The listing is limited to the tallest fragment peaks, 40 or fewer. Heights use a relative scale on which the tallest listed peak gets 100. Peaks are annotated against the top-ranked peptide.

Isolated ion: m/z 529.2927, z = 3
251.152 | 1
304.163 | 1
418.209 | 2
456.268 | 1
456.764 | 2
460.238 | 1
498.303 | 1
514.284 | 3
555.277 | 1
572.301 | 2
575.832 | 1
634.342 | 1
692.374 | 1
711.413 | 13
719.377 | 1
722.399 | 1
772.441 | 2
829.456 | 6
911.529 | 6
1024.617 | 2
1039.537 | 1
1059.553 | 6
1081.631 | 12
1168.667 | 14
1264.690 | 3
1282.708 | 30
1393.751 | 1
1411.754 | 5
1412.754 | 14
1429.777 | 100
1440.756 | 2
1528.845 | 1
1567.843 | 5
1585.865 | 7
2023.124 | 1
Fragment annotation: 498.303: y4; 711.413: y7 +GGV; 911.529: y8 +K[+72.0211]; 456.268: y8^2; 1024.617: y9 +L; 1081.631: y10 +G; 1168.667: y11 +S; 1282.708: y12 +N; 1429.777: y13 +F; 1528.845: y14 +V; 304.163: b3 +GVF; 418.209: b4 +N; 575.832: y11-H2O^2; 1264.690: y12-H2O; 1411.754: y13-H2O; 1412.754: y13-NH3; 1585.865: precursor; 251.152: internal HL
Sequence: GVFNSGLK[+72.0211]GGVHLTK (more likely than not, 75%); alternatively another sequence or form (less likely, 25%)

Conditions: In terms of species, the sample is from Mus musculus. Recorded for this sample: material: kidney. Enzymatic digestion was performed using trypsin. Spectra from timsTOF Pro. The peak lists were processed by MaxQuant, which moves fragments of known charge to their 1+ m/z.